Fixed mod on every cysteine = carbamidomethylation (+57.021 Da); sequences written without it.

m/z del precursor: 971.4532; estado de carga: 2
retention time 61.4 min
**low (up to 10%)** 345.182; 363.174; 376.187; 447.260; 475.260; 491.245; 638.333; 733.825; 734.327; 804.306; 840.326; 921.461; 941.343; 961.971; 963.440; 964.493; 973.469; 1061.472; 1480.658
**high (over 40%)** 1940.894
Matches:
1) LFDVYKDGYDFDTESK 60%
2) anything else 40%
Peak assignments: y3-H2O at 345.182; b3 at 376.187; a4 at 447.260; b4 at 475.260; y12++ at 734.327

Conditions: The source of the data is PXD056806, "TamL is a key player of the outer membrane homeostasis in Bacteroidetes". Sample species: Flavobacterium johnsoniae. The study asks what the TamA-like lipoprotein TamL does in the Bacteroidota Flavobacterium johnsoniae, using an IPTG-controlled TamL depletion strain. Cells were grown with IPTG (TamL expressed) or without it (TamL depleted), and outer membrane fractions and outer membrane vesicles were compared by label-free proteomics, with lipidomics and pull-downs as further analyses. Sample details: medium: CYE medium. Peptides were produced with trypsin as the protease. Acquisition was done on timsTOF Pro.